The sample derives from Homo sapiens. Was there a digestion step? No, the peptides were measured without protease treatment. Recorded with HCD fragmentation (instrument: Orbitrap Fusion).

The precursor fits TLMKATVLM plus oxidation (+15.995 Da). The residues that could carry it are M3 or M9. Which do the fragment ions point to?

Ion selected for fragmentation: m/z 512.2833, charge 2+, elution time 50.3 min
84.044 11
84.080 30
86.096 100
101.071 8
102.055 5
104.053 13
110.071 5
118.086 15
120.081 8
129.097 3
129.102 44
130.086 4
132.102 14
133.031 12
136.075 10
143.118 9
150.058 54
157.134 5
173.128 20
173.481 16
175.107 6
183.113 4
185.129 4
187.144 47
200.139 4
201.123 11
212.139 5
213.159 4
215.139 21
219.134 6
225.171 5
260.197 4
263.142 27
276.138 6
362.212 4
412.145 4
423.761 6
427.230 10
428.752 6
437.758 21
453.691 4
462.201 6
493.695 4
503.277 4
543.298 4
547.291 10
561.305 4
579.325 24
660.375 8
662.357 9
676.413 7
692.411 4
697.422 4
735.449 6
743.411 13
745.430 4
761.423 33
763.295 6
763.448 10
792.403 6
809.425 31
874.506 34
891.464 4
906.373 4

y1 at 150.058, b7 at 761.423 and b8 at 874.506 can be matched with the modification on M3, but not with it on M9. Modification site M3, peptide TLM[Oxidation]KATVLM.

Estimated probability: 99%
Annotated peaks:
84.080 → immonium K-NH3
86.096 → immonium L/I
104.053 → immonium M
150.058 → y1
173.128 → int. TV-CO
183.113 → int. TV-H2O
187.144 → a2
200.139 → int. KA
201.123 → int. TV
213.159 → int. VL
215.139 → b2
263.142 → y2
276.138 → int. M[Oxidation]K
362.212 → y3
428.752 → b8-H2O++
437.758 → b8++
503.277 → precursor-H2O++
543.298 → b5-H2O
561.305 → b5
662.357 → b6
697.422 → b7-CH4SO
743.411 → b7-H2O
745.430 → y7-CH4SO
761.423 → b7
792.403 → y7-NH3
809.425 → y7
874.506 → b8